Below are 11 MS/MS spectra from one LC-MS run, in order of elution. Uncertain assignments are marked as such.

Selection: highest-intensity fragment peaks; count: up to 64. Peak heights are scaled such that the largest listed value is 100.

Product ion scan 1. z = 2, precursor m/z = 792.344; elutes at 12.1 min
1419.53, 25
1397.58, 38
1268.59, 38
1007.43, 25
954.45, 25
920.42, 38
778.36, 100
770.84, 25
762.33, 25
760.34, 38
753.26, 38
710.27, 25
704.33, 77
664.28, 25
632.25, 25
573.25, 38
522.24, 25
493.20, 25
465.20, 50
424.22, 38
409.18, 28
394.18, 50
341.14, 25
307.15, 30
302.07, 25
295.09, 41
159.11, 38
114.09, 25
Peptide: SVESSSSESPAAASC[+57.0215]K (confidence 90%)
PTMs: carbamidomethylation on C15
Identified fragments:
m/z 307.15: y2
m/z 394.18: y3
m/z 704.33: y7
m/z 920.42: y9
m/z 1007.43: y10
m/z 1397.58: y14
m/z 664.28: b7
m/z 159.11: a2

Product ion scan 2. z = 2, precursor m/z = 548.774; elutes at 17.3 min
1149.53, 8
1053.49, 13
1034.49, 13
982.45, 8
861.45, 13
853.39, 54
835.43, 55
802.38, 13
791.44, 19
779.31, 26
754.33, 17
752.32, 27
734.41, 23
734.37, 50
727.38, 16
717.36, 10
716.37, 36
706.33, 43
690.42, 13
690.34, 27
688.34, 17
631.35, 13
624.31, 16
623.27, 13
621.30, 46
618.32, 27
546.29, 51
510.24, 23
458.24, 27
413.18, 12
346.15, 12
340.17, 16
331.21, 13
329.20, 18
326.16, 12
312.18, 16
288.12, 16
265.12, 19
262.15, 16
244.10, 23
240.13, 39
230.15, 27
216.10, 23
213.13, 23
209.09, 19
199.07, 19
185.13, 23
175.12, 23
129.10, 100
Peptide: unknown

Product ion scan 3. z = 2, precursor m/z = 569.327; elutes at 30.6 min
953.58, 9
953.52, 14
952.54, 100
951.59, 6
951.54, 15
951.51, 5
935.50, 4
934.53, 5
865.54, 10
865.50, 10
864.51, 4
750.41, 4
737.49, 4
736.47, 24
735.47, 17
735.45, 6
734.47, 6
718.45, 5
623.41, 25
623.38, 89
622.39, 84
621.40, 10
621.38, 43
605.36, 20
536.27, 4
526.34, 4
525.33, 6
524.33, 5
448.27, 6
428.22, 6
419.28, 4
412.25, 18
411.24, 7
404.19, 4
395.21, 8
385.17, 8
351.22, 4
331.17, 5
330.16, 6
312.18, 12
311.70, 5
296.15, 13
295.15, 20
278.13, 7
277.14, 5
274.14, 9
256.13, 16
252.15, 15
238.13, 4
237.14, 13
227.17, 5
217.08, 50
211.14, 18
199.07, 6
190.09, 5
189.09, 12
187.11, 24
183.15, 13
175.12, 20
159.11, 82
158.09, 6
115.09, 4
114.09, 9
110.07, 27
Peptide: SVSELPIVHR isolated at M+1 (confidence 90%); or VSSEIRYRK (confidence 5%)
More than one peptide fits the precursor and some of the fragments.
PTMs: none
Identified fragments for the first candidate:
m/z 175.12: y1
m/z 312.18: y2
m/z 411.24: y3
m/z 524.33: y4
m/z 621.38: y5
m/z 734.47: y6
m/z 187.11: b2
m/z 274.14: b3
m/z 158.09: y1-NH3
m/z 295.15: y2-NH3
m/z 256.13: b3-H2O
m/z 385.17: b4-H2O
m/z 159.11: a2
m/z 330.16: int. SEL
m/z 110.07: H immonium
m/z 525.33: y4 isotope
m/z 622.39: y5 isotope
m/z 735.47: y6 isotope

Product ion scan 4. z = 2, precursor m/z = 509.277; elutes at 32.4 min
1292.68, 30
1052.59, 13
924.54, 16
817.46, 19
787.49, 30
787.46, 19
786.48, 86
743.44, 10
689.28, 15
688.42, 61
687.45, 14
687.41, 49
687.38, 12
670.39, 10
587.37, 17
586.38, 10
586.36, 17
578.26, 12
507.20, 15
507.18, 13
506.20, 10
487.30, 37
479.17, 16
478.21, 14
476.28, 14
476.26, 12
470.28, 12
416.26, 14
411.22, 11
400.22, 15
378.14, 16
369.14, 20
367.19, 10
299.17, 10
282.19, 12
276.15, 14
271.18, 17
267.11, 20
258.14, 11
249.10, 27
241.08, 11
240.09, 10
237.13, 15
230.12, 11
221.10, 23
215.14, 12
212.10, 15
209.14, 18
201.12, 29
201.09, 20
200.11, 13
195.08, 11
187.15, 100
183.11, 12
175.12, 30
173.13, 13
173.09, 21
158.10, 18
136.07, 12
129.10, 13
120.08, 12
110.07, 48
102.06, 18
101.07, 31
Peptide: AEEVLSLEK (confidence 90%)
PTMs: none
Identified fragments:
m/z 276.15: y2
m/z 476.28: y4
m/z 688.42: y6
m/z 817.46: y7
m/z 201.09: b2
m/z 258.14: y2-H2O
m/z 173.09: a2

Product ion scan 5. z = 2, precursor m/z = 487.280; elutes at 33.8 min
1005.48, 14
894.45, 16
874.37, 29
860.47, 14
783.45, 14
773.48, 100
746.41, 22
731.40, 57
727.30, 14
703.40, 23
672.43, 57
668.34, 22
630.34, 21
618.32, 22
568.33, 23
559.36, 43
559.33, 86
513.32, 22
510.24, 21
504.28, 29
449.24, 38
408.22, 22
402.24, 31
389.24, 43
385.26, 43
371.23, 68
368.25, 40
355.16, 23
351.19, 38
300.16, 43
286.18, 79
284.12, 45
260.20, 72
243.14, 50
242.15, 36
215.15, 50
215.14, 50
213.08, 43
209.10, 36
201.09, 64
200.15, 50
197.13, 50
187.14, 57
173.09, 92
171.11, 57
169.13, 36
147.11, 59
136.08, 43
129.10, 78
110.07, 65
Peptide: AETLAVEIK (confidence 98%)
PTMs: none
Identified fragments:
m/z 147.11: y1
m/z 260.20: y2
m/z 389.24: y3
m/z 672.43: y6
m/z 773.48: y7
m/z 201.09: b2
m/z 129.10: y1-H2O
m/z 371.23: y3-H2O
m/z 284.12: b3-H2O
m/z 173.09: a2

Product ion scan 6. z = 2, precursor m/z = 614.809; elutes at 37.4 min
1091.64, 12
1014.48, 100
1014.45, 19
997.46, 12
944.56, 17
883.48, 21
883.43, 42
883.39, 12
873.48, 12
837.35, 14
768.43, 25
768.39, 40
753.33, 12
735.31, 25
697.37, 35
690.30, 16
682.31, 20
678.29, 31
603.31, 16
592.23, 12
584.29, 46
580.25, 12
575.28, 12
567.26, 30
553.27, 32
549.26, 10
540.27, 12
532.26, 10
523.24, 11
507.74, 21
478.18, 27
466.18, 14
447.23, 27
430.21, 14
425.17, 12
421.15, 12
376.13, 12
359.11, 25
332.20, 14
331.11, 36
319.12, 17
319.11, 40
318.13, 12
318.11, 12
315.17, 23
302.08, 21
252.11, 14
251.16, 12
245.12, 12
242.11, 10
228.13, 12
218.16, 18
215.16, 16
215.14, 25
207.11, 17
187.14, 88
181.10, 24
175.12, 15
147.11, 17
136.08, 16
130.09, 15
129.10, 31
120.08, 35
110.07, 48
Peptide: TIMDALHNASR (confidence 99%)
PTMs: none
Identified fragments:
m/z 175.12: y1
m/z 447.23: y4
m/z 584.29: y5
m/z 697.37: y6
m/z 768.39: y7
m/z 883.43: y8
m/z 1014.48: y9
m/z 507.74: y9^2
m/z 215.14: b2
m/z 245.12: y2-NH3
m/z 315.17: y3-H2O
m/z 430.21: y4-NH3
m/z 567.26: y5-NH3
m/z 997.46: y9-NH3
m/z 187.14: a2
m/z 318.11: int. MDA
m/z 110.07: H immonium

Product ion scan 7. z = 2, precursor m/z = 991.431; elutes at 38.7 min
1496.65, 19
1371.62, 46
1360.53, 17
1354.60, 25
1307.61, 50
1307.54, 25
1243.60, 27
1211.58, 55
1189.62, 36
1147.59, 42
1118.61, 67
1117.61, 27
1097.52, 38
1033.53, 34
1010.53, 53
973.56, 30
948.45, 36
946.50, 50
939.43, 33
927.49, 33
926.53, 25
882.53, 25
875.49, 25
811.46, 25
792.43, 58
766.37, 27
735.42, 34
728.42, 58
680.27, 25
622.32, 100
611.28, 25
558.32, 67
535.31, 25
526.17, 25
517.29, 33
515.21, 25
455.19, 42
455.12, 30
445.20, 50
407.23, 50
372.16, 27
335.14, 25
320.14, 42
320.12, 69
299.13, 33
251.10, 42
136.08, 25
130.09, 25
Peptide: FGDYQC[+57.0215]NSAM[+15.9949]GISQM[+15.9949]LK (confidence 90%)
PTMs: carbamidomethylation on C6, oxidation on M10 and oxidation on M15
Identified fragments:
m/z 407.23: y3
m/z 622.32: y5
m/z 792.43: y7
m/z 1097.52: y10
m/z 1211.58: y11
m/z 1371.62: y12
m/z 1360.53: b12
m/z 130.09: y1-NH3
m/z 558.32: y5-CH4SO
m/z 946.50: y9-CH4SO
m/z 1033.53: y10-CH4SO
m/z 1307.61: y12-CH4SO
m/z 1354.60: y12-NH3
m/z 136.08: Y immonium

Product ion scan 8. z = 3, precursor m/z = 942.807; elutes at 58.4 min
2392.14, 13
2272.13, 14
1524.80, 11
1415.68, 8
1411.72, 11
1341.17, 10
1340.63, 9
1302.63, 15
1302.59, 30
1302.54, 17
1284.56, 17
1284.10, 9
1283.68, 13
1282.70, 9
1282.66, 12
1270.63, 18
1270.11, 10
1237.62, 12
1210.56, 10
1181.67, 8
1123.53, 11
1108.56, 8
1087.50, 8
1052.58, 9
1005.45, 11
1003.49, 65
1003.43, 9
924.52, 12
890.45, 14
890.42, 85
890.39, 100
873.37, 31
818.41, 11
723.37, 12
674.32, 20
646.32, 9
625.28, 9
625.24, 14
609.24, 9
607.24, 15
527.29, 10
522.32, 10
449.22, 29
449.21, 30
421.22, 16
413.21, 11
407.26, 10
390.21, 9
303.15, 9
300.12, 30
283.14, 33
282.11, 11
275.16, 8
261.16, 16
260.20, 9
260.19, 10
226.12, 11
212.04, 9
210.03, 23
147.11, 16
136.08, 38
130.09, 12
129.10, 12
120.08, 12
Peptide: RYEPQTDIPSDIETEQDRVFFIK (confidence 99%)
PTMs: none
Identified fragments:
m/z 147.11: y1
m/z 260.19: y2
m/z 407.26: y3
m/z 924.52: y7
m/z 1052.58: y8
m/z 1282.66: y10
m/z 1411.72: y11
m/z 1524.80: y12
m/z 449.21: b3
m/z 674.32: b5
m/z 890.39: b7
m/z 1003.49: b8
m/z 1302.59: b11
m/z 1415.68: b12
m/z 1087.50: b18^2
m/z 1210.56: b20^2
m/z 1284.10: b21^2
m/z 1340.63: b22^2
m/z 130.09: y1-NH3
m/z 303.15: b2-NH3
m/z 873.37: b7-NH3
m/z 1284.56: b11-H2O
m/z 421.22: a3
m/z 226.12: int. PQ
m/z 261.16: int. FI
m/z 282.11: int. PSD-H2O
m/z 300.12: int. PSD
m/z 120.08: F immonium
m/z 136.08: Y immonium

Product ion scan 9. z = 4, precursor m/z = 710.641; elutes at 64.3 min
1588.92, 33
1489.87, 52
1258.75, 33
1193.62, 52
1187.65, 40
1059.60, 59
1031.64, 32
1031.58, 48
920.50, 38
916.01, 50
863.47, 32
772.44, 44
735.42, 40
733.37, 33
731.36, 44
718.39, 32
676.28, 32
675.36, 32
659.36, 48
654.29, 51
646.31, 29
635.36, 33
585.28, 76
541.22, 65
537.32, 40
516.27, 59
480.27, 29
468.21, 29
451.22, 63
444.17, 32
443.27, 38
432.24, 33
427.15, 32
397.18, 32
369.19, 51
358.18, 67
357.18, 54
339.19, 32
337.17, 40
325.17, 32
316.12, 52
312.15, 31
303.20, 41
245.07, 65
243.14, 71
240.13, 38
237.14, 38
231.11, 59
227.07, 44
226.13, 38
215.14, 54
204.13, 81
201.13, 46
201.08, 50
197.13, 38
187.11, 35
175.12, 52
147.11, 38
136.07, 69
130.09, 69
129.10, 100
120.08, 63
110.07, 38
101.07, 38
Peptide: AGGGPQAEDLLLEVHLRDPVLQVEVGK (confidence 90%)
PTMs: none
Identified fragments:
m/z 147.11: y1
m/z 204.13: y2
m/z 303.20: y3
m/z 432.24: y4
m/z 659.36: y6
m/z 1489.87: y13
m/z 1588.92: y14
m/z 916.01: y16^2
m/z 468.21: b6
m/z 129.10: y1-H2O
m/z 130.09: y1-NH3
m/z 187.11: y2-NH3
m/z 101.07: a2
m/z 110.07: H immonium

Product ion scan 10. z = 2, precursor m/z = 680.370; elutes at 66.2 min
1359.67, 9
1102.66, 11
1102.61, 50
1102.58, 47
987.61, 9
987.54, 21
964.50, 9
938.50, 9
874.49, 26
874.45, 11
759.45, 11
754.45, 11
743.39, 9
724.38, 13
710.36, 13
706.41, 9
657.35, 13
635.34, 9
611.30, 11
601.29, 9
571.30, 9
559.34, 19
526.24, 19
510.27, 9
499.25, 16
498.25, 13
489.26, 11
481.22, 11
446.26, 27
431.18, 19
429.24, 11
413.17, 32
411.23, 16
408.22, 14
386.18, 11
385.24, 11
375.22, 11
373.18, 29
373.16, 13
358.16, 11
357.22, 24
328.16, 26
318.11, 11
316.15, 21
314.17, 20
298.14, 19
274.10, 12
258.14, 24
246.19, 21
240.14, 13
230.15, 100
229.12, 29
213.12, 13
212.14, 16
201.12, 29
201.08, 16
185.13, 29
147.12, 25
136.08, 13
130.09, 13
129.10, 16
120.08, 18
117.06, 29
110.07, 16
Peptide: KEDEVKQWLGK (confidence 45%)
Identified fragments:
m/z 759.45: y6
m/z 987.54: y8
m/z 1102.58: y9
m/z 258.14: b2
m/z 373.18: b3
m/z 601.29: b5
m/z 129.10: y1-H2O
m/z 130.09: y1-NH3
m/z 240.14: b2-H2O
m/z 230.15: a2

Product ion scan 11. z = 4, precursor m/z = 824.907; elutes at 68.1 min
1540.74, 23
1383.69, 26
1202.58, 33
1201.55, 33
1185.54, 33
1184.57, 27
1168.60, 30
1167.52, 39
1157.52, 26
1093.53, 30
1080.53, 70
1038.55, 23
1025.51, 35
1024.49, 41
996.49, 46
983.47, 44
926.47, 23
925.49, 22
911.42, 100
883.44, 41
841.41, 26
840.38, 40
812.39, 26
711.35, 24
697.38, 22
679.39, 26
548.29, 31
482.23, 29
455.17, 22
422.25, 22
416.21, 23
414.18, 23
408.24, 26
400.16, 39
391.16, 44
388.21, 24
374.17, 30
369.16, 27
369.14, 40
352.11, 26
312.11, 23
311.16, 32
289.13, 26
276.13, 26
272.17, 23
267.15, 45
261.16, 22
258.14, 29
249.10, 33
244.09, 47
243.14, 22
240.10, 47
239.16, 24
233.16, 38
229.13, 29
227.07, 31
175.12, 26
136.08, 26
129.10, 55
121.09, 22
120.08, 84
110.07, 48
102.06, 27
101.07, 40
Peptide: YRVEYEALC[+57.0215]KVEAEQNEFIDQFIFQK (confidence 90%)
PTMs: carbamidomethylation on C9
Identified fragments:
m/z 925.49: y7
m/z 1038.55: y8
m/z 548.29: b4
m/z 711.35: b5
m/z 840.38: b6
m/z 911.42: b7
m/z 1540.74: b12
m/z 129.10: y1-H2O
m/z 258.14: y2-NH3
m/z 1168.60: y9-NH3
m/z 1184.57: y19-H2O^2
m/z 1167.52: b9-NH3
m/z 983.47: b16-NH3^2
m/z 812.39: a6
m/z 391.16: int. NEF
m/z 101.07: Q immonium
m/z 120.08: F immonium
m/z 136.08: Y immonium

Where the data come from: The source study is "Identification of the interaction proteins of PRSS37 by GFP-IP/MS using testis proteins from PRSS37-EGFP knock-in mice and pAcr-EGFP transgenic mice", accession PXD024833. In terms of species, the sample is from Mus musculus. Conditions of this sample: material: testis; genotype: PRSS37-EGFP knock-in heterozygous; extract: anti-GFP immunoprecipitation. Protease used: trypsin. Data acquired on TripleTOF 5600.